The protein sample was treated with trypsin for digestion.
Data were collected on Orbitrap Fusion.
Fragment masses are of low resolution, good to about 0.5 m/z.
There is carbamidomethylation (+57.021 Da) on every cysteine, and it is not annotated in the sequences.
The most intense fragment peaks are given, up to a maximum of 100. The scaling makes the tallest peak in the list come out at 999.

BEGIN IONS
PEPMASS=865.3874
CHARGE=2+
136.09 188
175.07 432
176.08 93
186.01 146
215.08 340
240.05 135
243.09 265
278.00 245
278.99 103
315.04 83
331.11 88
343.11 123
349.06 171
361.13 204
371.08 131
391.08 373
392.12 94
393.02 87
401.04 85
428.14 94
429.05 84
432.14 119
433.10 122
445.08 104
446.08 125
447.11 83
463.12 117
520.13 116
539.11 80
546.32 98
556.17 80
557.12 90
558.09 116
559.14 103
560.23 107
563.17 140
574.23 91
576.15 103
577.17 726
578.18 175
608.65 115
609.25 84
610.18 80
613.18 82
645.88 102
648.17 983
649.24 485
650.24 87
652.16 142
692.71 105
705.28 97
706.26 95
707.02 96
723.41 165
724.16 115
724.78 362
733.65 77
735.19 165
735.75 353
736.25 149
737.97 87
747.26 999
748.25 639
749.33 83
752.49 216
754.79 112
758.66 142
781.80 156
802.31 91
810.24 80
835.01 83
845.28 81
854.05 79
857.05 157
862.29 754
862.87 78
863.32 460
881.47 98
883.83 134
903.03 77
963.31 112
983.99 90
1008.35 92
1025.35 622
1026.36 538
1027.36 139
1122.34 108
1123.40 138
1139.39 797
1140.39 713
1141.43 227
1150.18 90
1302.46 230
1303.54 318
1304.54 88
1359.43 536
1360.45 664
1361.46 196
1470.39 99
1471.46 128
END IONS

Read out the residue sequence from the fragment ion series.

With a charge of 2+, the precursor at m/z 865.3874 amounts to 1728.760 Da as a neutral molecule.

y-ion ladder, read starting at the C-terminus, from H2O plus a proton (19.018):
y1 175.07: +156.05 = R
y3 391.08: +216.01 = a gap consistent with D + T, or E + S
y4 520.13: +129.05 = E
y5 577.17: +57.04 = G
y6 648.17: +71.00 = A
y7 747.26: +99.09 = V
y8 862.29: +115.03 = D
y9 1025.35: +163.06 = Y
y10 1139.39: +114.04 = N
y11 1302.46: +163.07 = Y
y12 1359.43: +56.97 = G
MH+ exceeds the last y ion by 370.34, corresponding to an unassigned stretch

b series read N-terminus first; origin at a proton (1.007):
b2 243.09: +242.08 = a gap consistent with E + L/I, or K/Q + N
b3 371.08: +127.99 = K/Q
b4 428.14: +57.06 = G
b6 705.28: +277.14 = a gap consistent with N + Y

From these steps alone: <gap 242.08>(K/Q)GYNYDVAGE<gap 216.01>R.

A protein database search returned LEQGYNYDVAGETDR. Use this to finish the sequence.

Gap 242.08 -> LE (242.127)
Gap 216.01 -> TD (216.075)
Total: 1728.759 Da calculated, 1728.760 Da from the precursor.

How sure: firm, 99%
Interpreted peaks: 175.07 y1; 391.08 y3; 520.13 y4; 577.17 y5; 648.17 y6; 747.26 y7; 862.29 y8; 1025.35 y9; 1139.39 y10; 1302.46 y11; 1359.43 y12; 243.09 b2; 371.08 b3; 428.14 b4; 705.28 b6; 845.28 y8-17; 1008.35 y9-17; 1122.34 y10-17; 574.23 b5-17; 215.08 a2; 343.11 a3; 563.17 a5; 136.09 imm(Y); 392.12 y3 iso1; 578.18 y5 iso1; 649.24 y6 iso1; 1140.39 y10 iso1